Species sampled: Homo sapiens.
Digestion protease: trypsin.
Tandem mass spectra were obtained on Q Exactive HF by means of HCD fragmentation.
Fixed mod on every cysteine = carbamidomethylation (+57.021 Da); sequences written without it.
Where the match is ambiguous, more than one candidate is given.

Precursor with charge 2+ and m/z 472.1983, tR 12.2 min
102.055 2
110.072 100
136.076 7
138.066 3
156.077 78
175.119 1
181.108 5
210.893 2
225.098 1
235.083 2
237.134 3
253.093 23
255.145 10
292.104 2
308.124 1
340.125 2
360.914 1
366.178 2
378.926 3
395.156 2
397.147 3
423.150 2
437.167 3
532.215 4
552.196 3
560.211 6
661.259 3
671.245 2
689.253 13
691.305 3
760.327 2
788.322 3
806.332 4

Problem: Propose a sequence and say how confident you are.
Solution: HDSGYEVH
P(correct): 99%

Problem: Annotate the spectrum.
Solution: [(102.055, "imm E"), (110.072, "imm H"), (136.076, "imm Y"), (138.066, "y1-H2O+"), (156.077, "y1+"), (225.098, "a2+"), (235.083, "b2-H2O+"), (237.134, "y2-H2O+"), (253.093, "b2+"), (255.145, "y2+"), (308.124, "int SGY"), (340.125, "b3+"), (366.178, "y3-H2O+"), (397.147, "b4+"), (423.150, "int DSGY"), (437.167, "int SGYE"), (532.215, "a5+"), (560.211, "b5+"), (661.259, "a6+"), (671.245, "b6-H2O+"), (689.253, "b6+"), (691.305, "y6+"), (760.327, "a7+"), (788.322, "b7+"), (806.332, "y7+")]

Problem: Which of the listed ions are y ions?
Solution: y1, y2, y6 and y7.

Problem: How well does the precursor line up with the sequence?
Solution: -1.2 ppm, based on a calculated m/z of 472.1989.